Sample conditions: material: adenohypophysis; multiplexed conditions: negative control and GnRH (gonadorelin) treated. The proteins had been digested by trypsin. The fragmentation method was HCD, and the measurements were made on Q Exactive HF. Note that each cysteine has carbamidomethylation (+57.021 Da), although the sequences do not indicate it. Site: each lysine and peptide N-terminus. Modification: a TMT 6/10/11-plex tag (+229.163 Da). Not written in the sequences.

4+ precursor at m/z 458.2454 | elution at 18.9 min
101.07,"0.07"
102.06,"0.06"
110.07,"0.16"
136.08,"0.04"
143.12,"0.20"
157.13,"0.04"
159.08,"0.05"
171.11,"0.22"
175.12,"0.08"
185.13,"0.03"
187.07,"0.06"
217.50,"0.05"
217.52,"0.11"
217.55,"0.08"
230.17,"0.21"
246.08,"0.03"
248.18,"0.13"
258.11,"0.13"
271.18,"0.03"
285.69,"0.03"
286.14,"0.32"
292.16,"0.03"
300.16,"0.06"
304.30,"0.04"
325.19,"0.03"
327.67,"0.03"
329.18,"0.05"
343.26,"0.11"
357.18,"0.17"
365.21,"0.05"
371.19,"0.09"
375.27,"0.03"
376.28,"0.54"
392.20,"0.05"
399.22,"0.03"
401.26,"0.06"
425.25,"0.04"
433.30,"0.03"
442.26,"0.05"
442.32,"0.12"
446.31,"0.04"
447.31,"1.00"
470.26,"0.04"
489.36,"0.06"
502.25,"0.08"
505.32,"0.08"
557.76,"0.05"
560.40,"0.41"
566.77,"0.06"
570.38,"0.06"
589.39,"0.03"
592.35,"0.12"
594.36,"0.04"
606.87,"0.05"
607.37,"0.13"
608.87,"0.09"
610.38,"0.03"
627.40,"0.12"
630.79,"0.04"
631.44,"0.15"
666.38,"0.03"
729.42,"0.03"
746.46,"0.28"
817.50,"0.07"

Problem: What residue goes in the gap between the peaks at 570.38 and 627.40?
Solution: A difference of 57.02 is observed; it matches glycine (G), residue mass 57.02.

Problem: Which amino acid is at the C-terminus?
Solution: Residue: lysine (K).

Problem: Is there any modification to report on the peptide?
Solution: No, none.

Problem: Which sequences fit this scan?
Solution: LVQGAEGGCHSEK (99%)

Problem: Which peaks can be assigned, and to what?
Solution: 101.07 = imm Q, 102.06 = imm E, 110.07 = imm H, 230.17 = intact tag, 258.11 = internal GAE, 343.26 = b1, 365.21 = y4^2, 376.28 = y1, 442.32 = b2, 502.25 = y7^2, 505.32 = y2, 557.76 = y8-H2O^2, 566.77 = y8^2, 570.38 = b3, 592.35 = y3, 610.38 = b4-NH3, 627.40 = b4, 630.79 = y10^2, 729.42 = y4

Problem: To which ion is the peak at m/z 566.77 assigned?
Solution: What appears at m/z 566.77 is y8^2, namely the last 8 residues (EGGCHSEK), charge 2+.